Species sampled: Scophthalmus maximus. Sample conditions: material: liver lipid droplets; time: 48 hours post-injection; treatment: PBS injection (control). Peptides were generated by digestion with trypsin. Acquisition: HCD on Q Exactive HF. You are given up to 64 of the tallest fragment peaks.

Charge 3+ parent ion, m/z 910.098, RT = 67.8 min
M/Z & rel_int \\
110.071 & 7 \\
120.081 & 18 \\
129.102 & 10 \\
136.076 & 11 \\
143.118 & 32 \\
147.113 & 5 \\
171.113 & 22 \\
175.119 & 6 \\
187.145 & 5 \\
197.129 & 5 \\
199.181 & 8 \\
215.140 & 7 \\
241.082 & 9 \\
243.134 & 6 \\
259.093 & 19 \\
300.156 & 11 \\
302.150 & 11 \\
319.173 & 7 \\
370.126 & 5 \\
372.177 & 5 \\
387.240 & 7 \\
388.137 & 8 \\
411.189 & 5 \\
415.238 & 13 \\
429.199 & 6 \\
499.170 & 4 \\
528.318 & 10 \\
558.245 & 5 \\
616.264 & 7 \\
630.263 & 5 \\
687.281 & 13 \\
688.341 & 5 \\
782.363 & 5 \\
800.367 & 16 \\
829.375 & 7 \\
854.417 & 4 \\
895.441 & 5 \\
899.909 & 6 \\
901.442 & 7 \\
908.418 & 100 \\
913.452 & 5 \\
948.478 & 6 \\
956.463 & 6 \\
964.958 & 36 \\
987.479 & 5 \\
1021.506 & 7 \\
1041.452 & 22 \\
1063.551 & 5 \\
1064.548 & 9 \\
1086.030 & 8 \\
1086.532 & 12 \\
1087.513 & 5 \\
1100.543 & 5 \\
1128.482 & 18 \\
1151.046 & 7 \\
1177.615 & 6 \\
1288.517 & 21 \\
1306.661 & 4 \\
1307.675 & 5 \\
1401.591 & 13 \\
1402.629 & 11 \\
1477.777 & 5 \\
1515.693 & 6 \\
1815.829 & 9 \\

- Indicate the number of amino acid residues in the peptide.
  Residues: 24.

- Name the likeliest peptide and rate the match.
  GIEEEEILPGFILC(cam)SPDNVC(cam)HSGR
Conf.: near certain, 99%

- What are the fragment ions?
  y16 2+ = 908.418, y17 2+ = 964.958, a2 = 143.118, y9 = 1041.452, b2 = 171.113, y11 = 1288.517, EE internal = 259.093, y10 = 1128.482, F immonium = 120.081, b7 = 800.367, b6 = 687.281, y12 = 1401.591, y19 2+ isotope = 1086.532, b3 = 300.156, y3-NH3 = 302.150, PGFIL internal = 528.318, y16 = 1815.829, EE-H2O internal = 241.082, EEE internal = 388.137, y19 2+ = 1086.030, y5 = 616.264, y7 = 829.375, H immonium = 110.071, y18 2+ = 1021.506, y3 = 319.173, IE-CO internal = 215.140, IE internal = 243.134, y16-NH3 2+ = 899.909, y1 = 175.119, b4 = 429.199, b7-H2O = 782.363, IEE internal = 372.177, b5 = 558.245, EEE-H2O internal = 370.126, b4-H2O = 411.189, b8 = 913.452, b8-H2O = 895.441

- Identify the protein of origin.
  Putative eukaryotic peptide chain release factor GTP-binding subunit ERF3A (SMAX5B_020387, A0A2U9CLA1), residues 460 to 483; it is shared, with other genes numbering 7.